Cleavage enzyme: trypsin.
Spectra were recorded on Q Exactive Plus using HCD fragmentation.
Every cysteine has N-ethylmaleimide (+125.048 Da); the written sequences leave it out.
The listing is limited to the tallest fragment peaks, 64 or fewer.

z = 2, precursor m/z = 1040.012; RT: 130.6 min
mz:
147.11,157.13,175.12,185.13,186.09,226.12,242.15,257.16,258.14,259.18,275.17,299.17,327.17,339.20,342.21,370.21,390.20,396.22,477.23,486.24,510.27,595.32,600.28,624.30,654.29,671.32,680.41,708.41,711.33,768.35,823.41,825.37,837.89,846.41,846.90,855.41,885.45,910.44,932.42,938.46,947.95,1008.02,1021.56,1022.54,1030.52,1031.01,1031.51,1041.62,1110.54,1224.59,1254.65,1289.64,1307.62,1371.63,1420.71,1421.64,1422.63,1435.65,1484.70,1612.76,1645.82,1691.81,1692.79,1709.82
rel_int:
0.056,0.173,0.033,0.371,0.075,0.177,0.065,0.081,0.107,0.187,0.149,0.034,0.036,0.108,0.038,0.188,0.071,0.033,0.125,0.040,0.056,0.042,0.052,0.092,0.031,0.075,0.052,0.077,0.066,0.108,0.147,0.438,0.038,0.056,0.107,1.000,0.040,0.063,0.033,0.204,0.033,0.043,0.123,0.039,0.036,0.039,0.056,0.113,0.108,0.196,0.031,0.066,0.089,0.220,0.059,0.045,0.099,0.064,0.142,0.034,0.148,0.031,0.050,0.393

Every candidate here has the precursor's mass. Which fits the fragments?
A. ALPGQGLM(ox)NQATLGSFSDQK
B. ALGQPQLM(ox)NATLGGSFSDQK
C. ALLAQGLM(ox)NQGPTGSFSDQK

Answer B: ALGQPQLM(ox)NATLGGSFSDQK. Matches among the b and y ions: 11 for A, 23 for B and 9 for C.

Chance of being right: 99%
Marked peaks: 147.11 is y1, 157.13 is a2, 185.13 is b2, 186.09 is internal-GQ, 226.12 is internal-QP, 242.15 is b3, 257.16 is y2-H2O, 258.14 is y2-NH3, 275.17 is y2, 299.17 is internal-LGQ, 339.20 is internal-PQL, 342.21 is a4, 370.21 is b4, 390.20 is y3, 396.22 is internal-LGQP, 477.23 is y4, 486.24 is internal-PQLM(ox), 595.32 is b6, 600.28 is internal-PQLM(ox)N, 624.30 is y5, 671.32 is internal-PQLM(ox)NA, 680.41 is a7, 708.41 is b7, 711.33 is y6, 768.35 is y7, 823.41 is y16-CH4SO++, 825.37 is y8, 846.41 is y16-H2O++, 846.90 is y16-NH3++, 855.41 is y16++, 910.44 is y17-H2O++, 938.46 is y9, 947.95 is y18++, 1008.02 is p-CH4SO++, 1031.01 is p-H2O++, 1031.51 is p-H2O++ isotope, 1110.54 is y11, 1224.59 is y12, 1254.65 is b12, 1307.62 is y13-CH4SO, 1371.63 is y13, 1420.71 is y14-CH4SO, 1484.70 is y14, 1612.76 is y15, 1645.82 is y16-CH4SO, 1691.81 is y16-H2O, 1692.79 is y16-NH3, 1709.82 is y16